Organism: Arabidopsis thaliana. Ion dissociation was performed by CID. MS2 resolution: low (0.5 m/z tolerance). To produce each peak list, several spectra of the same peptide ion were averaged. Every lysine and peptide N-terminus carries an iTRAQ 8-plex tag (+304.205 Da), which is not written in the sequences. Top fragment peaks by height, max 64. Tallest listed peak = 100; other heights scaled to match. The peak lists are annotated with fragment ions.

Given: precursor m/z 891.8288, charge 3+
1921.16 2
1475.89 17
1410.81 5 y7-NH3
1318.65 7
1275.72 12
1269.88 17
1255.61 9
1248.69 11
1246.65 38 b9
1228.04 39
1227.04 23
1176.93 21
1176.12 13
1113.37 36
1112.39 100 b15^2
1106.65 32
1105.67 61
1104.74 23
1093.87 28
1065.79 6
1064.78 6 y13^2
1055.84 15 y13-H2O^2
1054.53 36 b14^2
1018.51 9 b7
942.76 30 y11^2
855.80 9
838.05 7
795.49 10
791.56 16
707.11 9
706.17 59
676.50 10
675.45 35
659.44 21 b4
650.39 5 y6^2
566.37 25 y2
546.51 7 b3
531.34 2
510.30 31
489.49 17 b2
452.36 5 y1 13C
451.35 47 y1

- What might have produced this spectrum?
  AIGLMPMIDQGEKDDK, very high

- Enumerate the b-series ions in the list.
  b2, b3, b4, b7, b9, b14 and b15.

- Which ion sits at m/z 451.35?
  m/z 451.35 is due to y1, that is, the last residue (K), charge 1+.

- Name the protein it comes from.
  Soluble inorganic pyrophosphatase 5 (PPA5, O82597), residues 126 to 141; it is shared, with other genes numbering 4.